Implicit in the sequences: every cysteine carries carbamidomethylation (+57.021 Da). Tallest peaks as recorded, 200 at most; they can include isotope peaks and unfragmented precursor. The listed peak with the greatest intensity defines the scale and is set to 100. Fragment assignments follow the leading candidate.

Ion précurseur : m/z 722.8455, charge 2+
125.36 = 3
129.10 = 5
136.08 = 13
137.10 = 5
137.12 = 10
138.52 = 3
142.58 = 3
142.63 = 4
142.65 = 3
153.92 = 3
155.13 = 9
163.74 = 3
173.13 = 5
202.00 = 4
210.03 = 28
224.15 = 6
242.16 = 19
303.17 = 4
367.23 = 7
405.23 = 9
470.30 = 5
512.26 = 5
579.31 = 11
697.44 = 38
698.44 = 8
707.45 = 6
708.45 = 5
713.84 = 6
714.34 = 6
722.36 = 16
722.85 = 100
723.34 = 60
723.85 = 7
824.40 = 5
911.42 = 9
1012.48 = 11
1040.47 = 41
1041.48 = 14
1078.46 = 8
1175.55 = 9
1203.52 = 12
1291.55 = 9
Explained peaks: {"155.13": "y1 +K(+8)", "242.16": "y2 +S", "405.23": "y3 +Y", "1078.46": "y9", "367.23": "b3 +SIR(+10)", "579.31": "b5 +PD", "824.40": "b7 +NM", "911.42": "b8 +S", "1040.47": "b9 +E", "1203.52": "b10 +Y", "137.12": "y1-H2O", "224.15": "y2-H2O", "173.13": "a2", "1012.48": "a9", "713.84": "precursor-H2O++", "714.34": "precursor-NH3++", "722.85": "precursor++", "136.08": "imm Y", "723.34": "precursor++ iso1", "723.85": "precursor++ iso2", "1041.48": "b9 iso1"}
Shortlist:
* SIR(+10)PDNMSEYSK(+8)	almost certain, 99%
Error: -1.3 ppm
Share of listed intensity explained: 68%
Bond coverage: 7 of 11
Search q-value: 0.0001
Observed mass: 1443.676 Da

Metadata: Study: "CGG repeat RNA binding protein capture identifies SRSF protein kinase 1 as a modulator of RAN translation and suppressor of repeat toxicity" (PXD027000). The sample material stems from Homo sapiens. Recorded for this sample: strain: HEK293T; material: cells; extract: FLAG pull-down of PP7-tagged RNA. Digestion protease: trypsin. Acquisition: HCD on Orbitrap Fusion.